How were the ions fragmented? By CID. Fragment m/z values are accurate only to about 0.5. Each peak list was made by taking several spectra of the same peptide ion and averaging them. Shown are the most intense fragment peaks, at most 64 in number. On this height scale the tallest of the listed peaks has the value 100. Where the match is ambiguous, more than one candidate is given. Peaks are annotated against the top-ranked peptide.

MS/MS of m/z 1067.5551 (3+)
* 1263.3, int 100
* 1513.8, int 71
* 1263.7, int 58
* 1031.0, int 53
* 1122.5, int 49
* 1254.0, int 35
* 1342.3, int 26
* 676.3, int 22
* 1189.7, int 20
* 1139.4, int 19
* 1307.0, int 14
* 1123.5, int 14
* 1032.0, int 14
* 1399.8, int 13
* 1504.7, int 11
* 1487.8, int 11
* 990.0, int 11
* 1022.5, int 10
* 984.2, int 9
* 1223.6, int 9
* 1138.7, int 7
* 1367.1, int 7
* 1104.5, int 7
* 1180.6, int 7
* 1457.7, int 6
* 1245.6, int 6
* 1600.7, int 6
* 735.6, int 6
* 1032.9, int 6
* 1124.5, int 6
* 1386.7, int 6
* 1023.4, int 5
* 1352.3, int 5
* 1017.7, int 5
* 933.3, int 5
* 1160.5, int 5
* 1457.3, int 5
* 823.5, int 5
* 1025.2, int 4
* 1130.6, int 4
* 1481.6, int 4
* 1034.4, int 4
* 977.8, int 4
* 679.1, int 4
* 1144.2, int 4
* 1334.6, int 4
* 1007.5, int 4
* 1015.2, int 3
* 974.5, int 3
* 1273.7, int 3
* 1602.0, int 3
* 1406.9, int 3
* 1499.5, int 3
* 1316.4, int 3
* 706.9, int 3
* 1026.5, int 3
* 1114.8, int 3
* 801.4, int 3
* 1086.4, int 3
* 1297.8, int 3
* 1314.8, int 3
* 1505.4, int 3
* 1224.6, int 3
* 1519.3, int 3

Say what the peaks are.
676.3 → y6
823.5 → y7 +F
1122.5 → y10 +PTT
1223.6 → y11 +T
1499.5 → y13 +M[Oxidation]E
1600.7 → y14 +T
1316.4 → y23(2+)
1160.5 → b10
1273.7 → b11 +L
1487.8 → b13 +TL
990.0 → b17(2+)
1139.4 → b20(2+) +TPT
1189.7 → b21(2+) +T
1263.3 → b22(2+) +F
1307.0 → b23(2+) +S
1342.3 → b24(2+) +A
1399.8 → b25(2+) +D
1457.3 → b26(2+) +D
1513.8 → b27(2+) +L
1007.5 → y9-18
1104.5 → y10-18
1334.6 → y12-18
1481.6 → y13-18
1031.0 → b18-18(2+)
1254.0 → b22-18(2+)
1504.7 → b27-18(2+)
1123.5 → y10+i
1224.6 → y11+i

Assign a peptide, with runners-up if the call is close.
1. DIVQNHLVQILTLLTM[Oxidation]ETPTTFSADDLR (99%)

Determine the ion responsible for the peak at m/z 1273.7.
Ion: b11. m/z: 1273.7. Corresponds to the first 11 residues (DIVQNHLVQIL), charge 1+.